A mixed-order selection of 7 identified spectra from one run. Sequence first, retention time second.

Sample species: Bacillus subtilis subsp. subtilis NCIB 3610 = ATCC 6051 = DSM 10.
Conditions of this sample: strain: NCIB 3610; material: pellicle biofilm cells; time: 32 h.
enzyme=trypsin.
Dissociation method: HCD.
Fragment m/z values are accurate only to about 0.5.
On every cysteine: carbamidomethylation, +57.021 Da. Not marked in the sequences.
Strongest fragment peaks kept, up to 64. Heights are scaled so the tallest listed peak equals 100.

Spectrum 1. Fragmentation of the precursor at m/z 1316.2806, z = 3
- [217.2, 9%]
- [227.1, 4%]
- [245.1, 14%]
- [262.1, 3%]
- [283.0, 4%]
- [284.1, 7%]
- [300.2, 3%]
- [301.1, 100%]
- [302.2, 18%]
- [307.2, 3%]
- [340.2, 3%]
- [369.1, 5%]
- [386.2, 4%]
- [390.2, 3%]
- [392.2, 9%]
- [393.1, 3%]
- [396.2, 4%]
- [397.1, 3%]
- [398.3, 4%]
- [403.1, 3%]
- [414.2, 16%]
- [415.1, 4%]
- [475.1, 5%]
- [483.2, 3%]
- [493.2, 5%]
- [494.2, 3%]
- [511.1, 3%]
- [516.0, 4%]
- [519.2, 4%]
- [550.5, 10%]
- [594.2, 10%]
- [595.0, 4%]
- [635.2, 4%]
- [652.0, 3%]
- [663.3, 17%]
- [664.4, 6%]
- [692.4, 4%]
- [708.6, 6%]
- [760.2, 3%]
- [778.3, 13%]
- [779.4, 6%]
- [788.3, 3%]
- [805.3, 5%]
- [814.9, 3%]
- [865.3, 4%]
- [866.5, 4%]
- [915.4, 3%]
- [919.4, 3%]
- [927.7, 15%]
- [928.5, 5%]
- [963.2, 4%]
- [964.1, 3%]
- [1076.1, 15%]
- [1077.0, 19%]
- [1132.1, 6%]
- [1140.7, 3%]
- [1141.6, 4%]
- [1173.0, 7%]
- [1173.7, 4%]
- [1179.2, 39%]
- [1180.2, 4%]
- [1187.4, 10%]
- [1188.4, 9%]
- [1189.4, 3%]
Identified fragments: y2 +CK 307.2 | y5 +REA 663.3 | y6 +D 778.3 | y7 +H 915.4 | y10 +SGQ 1187.4 | y10(2+) 594.2 | y16(2+) 927.7 | y19(2+) +PEA 1076.1 | b3 +NGE 301.1 | b4 +I 414.2 | b5 +P 511.1 | b7 +FF 805.3 | b3-18 283.0 | b3-17 284.1 | b4-18 396.2 | b5-18 493.2 | b7-17 788.3 | a5 483.2 | b4 iso1 415.1 | y5 iso1 664.4 | y6 iso1 779.4 | y10 iso1 1188.4
Suggested sequence: NGEIPFFTGIDSPYEEPEAPELVLDSGQHDREACK, probability 0.99
RT: 55.5 min

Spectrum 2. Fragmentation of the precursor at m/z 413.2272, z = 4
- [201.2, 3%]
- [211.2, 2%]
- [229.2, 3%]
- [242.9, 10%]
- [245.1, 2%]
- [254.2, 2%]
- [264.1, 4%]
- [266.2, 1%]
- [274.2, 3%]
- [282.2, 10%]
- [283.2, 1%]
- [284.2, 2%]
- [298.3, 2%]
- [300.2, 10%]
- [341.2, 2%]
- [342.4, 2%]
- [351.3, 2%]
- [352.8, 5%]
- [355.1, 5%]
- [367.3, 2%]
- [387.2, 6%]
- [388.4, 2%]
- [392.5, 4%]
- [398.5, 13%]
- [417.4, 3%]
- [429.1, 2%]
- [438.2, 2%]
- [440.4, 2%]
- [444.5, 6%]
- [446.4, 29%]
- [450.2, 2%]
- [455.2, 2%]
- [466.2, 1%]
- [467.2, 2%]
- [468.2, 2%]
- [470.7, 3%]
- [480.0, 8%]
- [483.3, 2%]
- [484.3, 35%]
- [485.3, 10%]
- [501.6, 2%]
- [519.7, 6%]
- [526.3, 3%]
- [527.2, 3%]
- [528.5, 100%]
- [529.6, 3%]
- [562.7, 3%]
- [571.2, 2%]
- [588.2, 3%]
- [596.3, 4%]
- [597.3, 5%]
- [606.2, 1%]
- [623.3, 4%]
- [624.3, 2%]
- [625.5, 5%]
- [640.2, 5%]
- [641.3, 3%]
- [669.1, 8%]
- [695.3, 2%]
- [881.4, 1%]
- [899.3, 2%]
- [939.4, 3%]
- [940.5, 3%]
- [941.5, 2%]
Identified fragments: y8(2+) 480.0 | y9(2+) +P 528.5 | y10(3+) +H 398.5 | y11(2+) +G 625.5 | y12(3+) +S 446.4 | y13(3+) +L 484.3 | b2 +EA 201.2 | y4-18 483.3
Suggested sequence: EALSGHPAWLSGLRR, probability 0.99
RT: 35.6 min

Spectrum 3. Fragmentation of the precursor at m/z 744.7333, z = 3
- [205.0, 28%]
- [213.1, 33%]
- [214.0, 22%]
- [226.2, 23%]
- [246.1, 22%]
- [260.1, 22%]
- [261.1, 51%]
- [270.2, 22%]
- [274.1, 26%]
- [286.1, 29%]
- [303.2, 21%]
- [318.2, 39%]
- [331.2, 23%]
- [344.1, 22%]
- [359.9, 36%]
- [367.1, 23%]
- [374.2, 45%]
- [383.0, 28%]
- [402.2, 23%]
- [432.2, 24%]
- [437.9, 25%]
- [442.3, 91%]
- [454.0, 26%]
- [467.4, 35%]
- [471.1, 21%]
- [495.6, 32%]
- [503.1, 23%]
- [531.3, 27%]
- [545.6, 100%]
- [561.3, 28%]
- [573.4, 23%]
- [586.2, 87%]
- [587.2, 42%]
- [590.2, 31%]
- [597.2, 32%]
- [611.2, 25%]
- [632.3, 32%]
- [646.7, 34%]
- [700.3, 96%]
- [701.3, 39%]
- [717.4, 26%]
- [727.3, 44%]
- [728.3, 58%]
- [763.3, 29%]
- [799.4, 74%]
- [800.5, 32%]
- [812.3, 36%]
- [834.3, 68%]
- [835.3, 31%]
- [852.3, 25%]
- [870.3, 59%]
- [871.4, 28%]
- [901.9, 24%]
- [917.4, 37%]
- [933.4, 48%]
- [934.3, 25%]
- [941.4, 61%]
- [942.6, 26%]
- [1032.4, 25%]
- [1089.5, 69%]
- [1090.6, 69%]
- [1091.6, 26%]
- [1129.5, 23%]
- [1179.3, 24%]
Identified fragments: y2 +VK 246.1 | y3 +G 303.2 | y4 +A 374.2 | y6 +PD 586.2 | y7 +N 700.3 | y8 +V 799.4 | y9 +A 870.3 | y10 +A 941.4 | y19(2+) 917.4 | b7 763.3 | b8 +A 834.3 | b9 +V 933.4 | b9(2+) 467.4 | b10 +V 1032.4 | b11 +G 1089.5 | b11(2+) 545.6 | b13(2+) +MA 646.7 | b15(2+) +AA 717.4 | y3-17 286.1 | y5-18 or y10(2+) 471.1 | y6 iso1 587.2 | y7 iso1 701.3 | y8 iso1 800.5 | b8 iso1 835.3 | y9 iso1 871.4 | b9 iso1 934.3 | y10 iso1 942.6
Suggested sequence: ALVDHQVAVVGMAAAVNPDAGVK, probability 0.99
RT: 44.1 min

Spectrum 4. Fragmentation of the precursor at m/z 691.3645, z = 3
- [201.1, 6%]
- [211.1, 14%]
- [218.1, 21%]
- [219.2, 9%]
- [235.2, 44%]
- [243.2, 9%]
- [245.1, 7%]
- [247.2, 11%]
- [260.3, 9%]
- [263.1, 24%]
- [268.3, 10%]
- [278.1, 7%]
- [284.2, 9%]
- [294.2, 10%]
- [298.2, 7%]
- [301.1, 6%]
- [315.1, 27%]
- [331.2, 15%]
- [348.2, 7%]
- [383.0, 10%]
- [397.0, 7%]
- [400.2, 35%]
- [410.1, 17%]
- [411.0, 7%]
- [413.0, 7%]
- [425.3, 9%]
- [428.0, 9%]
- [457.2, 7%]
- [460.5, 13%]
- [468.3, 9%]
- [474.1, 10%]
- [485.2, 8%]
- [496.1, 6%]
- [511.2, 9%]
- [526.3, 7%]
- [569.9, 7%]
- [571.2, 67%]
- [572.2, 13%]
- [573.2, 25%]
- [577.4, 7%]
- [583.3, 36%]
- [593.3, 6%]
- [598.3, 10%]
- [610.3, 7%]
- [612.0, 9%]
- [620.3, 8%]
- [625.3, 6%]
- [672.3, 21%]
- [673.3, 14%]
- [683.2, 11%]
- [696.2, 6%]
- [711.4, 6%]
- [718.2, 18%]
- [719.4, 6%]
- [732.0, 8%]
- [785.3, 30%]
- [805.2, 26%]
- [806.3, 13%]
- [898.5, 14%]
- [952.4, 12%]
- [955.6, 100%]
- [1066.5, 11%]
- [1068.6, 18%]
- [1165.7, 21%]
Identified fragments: y2 +MK 278.1 | y4 +PV 474.1 | y5 +P 571.2 | y6 +F 718.2 | y7 +S 805.2 | y8 +F 952.4 | y9 +N 1066.5 | y11(2+) +LW 683.2 | y12(2+) +P 732.0 | b2 +YV 263.1 | b3 +F 410.1 | b5 +VT 610.3 | y4-17 457.2 | b2-18 245.1 | b10-18(2+) 625.3 | a2 235.2 | b3 iso1 411.0 | y5 iso1 572.2 | y6 iso1 719.4 | y7 iso1 806.3
Suggested sequence: YVFVTPLWNFSFPPVMK, probability 0.99
RT: 73.1 min

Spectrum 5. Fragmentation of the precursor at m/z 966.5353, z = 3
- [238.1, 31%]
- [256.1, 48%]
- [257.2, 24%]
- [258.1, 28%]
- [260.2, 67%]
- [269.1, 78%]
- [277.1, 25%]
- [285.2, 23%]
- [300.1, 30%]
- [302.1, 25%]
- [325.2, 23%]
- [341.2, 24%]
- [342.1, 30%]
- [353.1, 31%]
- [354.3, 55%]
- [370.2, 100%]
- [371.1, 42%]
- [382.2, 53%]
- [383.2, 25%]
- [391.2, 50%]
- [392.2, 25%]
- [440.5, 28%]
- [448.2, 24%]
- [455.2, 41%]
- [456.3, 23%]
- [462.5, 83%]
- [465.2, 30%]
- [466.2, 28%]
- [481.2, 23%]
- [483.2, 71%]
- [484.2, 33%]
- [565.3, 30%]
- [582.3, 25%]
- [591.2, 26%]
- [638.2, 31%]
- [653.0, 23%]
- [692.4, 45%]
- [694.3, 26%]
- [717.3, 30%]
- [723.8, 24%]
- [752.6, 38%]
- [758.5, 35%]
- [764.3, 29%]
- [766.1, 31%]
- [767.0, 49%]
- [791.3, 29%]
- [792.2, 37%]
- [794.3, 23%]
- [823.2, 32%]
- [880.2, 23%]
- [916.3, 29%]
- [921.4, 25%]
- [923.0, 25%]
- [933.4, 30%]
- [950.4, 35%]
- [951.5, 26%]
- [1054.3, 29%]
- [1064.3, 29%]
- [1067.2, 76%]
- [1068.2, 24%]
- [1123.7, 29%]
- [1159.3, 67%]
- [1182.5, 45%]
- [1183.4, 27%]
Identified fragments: y2 +LK 260.2 | y3 +M 391.2 | y5 +EA 591.2 | y6 +T 692.4 | y7 +V 791.3 | y10 +DFE 1182.5 | b3 +TPG 256.1 | b4 +N 370.2 | b5 +I 483.2 | b6 +V 582.3 | b14(2+) 717.3 | b16(2+) +VI 823.2 | b18(2+) +AD 916.3 | b20(2+) +FE 1054.3 | b25(3+) 880.2 | b3-18 238.1 | b4-17 353.1 | b6-17 565.3 | y10 iso1 1183.4
Suggested sequence: TPGNIVAIRPLKDGVIADFEVTEAMLK, probability 0.99
RT: 58.4 min

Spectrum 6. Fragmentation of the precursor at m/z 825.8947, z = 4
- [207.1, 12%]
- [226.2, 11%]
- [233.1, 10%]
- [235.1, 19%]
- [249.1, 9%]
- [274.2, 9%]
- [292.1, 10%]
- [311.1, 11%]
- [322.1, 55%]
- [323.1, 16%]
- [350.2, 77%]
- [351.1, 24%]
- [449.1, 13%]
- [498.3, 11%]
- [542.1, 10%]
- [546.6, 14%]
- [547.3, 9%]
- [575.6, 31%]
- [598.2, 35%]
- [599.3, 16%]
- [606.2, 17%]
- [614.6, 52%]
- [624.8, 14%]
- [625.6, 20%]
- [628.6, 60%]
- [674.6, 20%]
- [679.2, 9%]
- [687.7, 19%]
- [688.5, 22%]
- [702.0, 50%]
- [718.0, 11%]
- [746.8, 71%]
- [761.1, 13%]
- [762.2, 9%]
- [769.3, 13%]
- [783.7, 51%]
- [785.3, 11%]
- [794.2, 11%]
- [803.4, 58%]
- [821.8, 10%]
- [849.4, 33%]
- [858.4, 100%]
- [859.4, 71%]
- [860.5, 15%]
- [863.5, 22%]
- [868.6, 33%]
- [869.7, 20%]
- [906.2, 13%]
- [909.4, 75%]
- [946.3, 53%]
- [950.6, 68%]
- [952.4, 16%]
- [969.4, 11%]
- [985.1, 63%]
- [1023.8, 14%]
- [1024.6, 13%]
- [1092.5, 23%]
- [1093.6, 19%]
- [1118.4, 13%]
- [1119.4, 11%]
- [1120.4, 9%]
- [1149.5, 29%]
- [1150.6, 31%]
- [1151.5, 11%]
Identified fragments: y2 +VR 274.2 | y5 +PQV 598.2 | y7 +PY 858.4 | y9 +PH 1092.5 | y10 +G 1149.5 | y11(2+) +V 624.8 | y13(2+) +SV 718.0 | y14(2+) +G 746.8 | y15(2+) +I 803.4 | y16(2+) +M 868.6 | y18(2+) +FY 1023.8 | b2 +YW 350.2 | b3 +V 449.1 | b8 1118.4 | b10(2+) +HF 702.0 | a2 322.1 | y8(2+) or y14(3+) 498.3 | b2 iso1 351.1 | y5 iso1 599.3 | y9 iso1 1093.6 | b8 iso1 1119.4
Suggested sequence: YWVQHCEDHFYMIGSVVGPHPYPQVVR, probability 0.99
RT: 46.2 min

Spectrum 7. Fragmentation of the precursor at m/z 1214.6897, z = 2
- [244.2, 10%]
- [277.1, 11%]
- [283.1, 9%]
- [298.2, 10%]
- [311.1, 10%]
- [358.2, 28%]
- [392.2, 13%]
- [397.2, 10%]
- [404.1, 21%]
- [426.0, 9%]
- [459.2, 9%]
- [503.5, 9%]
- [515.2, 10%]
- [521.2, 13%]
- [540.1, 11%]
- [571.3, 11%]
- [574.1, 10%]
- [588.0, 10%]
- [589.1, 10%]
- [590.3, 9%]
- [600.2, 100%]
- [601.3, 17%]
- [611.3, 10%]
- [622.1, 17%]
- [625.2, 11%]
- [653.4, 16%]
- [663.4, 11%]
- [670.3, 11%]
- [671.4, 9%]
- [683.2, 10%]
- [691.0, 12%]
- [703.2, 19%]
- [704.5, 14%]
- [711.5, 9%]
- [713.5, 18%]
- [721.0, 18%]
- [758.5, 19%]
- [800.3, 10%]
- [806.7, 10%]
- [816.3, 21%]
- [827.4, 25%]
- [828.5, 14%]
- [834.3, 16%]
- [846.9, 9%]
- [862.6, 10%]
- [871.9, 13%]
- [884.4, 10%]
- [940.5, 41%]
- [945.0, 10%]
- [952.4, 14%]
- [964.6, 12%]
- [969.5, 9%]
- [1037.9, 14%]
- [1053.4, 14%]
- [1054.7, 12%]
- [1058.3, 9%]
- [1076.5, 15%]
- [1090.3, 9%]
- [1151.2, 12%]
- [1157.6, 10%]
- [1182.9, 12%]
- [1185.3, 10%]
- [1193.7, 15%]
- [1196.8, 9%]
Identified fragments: y4 404.1 | y6 +PV 600.2 | y7 +I 713.5 | y8 +N 827.4 | y9 +L 940.5 | y10 +I 1053.4 | b2 +YI 277.1 | b3 +D 392.2 | b4 +E 521.2 | b6 +LS 721.0 | b7 +L 834.3 | b9 +IE 1076.5 | b6-18 703.2 | b7-18 816.3 | y6 iso1 601.3 | y8 iso1 828.5
Suggested sequence: YIDELSLIEIGEILNIPVGTVK, probability 0.99
RT: 75.8 min